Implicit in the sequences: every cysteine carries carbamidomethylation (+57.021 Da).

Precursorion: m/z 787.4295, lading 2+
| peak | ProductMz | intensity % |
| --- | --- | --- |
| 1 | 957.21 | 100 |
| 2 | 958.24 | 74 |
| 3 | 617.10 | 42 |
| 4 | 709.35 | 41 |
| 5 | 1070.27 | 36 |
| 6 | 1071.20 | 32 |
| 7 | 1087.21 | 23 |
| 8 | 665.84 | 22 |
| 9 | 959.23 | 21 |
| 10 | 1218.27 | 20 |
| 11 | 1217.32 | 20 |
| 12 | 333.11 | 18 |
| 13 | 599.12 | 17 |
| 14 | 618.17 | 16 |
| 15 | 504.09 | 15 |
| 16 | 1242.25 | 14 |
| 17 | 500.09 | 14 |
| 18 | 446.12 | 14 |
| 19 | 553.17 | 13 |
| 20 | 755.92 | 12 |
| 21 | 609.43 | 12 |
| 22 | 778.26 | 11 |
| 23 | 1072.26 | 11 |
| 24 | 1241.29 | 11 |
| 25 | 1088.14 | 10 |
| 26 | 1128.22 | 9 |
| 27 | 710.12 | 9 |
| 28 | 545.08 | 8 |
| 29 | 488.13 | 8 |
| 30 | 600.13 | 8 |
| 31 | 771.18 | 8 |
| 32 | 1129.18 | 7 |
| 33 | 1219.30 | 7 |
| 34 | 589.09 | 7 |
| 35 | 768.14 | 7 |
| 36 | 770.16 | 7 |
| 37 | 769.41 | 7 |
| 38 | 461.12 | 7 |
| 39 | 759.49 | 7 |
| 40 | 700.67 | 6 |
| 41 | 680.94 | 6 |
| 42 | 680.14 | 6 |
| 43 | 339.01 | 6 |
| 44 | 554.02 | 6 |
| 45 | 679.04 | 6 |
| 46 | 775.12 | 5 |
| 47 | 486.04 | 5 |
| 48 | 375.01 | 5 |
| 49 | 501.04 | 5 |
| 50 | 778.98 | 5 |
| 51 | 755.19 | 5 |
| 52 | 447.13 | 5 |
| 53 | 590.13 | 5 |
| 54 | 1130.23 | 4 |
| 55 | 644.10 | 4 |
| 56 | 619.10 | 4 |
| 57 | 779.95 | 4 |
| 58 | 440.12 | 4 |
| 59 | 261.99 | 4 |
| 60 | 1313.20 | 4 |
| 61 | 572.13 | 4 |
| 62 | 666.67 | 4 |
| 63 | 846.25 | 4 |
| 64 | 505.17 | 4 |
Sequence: GVSLM(ox)LPTDVVIADK
Posterior probability: 95%
Modifications: oxidation on M5 | Formula: C69H120N16O23S | Calculated mass: 1572.8433 Da | Precursor mass error: +0.7 ppm | Share of listed intensity explained: 61% | Bond coverage: 10 of 14 | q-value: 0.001 | Observed mass: 1572.844 Da
Annotated peaks: y2 = 261.99, y3 = 333.11, b4-H2O = 339.01, y4 = 446.12, y4 13C = 447.13, b5-H2O = 486.04, b5 = 504.09, b5 13C = 505.17, y5 = 545.08, a6 = 589.09, b6-H2O = 599.12, b6-H2O 13C = 600.13, y11++ = 609.43, b6 = 617.10, b6 13C = 618.17, y6 = 644.10, y12++ = 665.84, y13++ = 709.35, p-H2O++ = 778.26, y9 = 957.21, y9 13C = 958.24, y10 = 1070.27, b11 = 1128.22, b11 13C = 1129.18, y11 = 1217.32, b12 = 1241.29

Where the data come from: Digested with trypsin. The fragments were produced by CID. Low-resolution MS/MS; allow 0.5 m/z on fragment masses.